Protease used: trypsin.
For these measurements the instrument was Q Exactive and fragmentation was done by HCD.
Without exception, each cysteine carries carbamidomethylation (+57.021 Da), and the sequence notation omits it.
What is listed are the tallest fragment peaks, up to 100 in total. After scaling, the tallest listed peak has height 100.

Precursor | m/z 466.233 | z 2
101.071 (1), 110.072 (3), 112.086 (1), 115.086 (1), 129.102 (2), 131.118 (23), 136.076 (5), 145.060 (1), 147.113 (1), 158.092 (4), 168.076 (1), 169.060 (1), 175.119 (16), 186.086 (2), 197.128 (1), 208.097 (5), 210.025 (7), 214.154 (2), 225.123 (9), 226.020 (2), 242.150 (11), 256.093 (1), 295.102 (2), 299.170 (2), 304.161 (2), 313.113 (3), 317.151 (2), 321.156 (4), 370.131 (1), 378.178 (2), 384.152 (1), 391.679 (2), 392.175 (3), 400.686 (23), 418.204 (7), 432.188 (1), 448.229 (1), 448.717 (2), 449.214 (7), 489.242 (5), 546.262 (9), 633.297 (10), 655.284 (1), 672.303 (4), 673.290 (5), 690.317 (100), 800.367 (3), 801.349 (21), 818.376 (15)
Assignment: IQGSGANER (confidence 0.99)
Mods: none
Monoisotopic mass: 930.4519 Da
Explained intensity: 75%
Bonds covered: 8 of 8
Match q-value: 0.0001
Order not fixed by the main ion series: none
Peaks accounted for:
m/z 101.071: imm(Q)
m/z 112.086: imm(R-17)
m/z 145.060: internal GS
m/z 158.092: y1-17
m/z 175.119: y1
m/z 186.086: internal QG
m/z 214.154: a2
m/z 225.123: b2-17
m/z 242.150: b2
m/z 299.170: b3
m/z 304.161: y2
m/z 317.151: y6^2
m/z 400.686: y8-18^2
m/z 418.204: y3
m/z 489.242: y4
m/z 546.262: y5
m/z 633.297: y6
m/z 672.303: y7-18
m/z 673.290: y7-17
m/z 690.317: y7
m/z 800.367: y8-18
m/z 801.349: y8-17
m/z 818.376: y8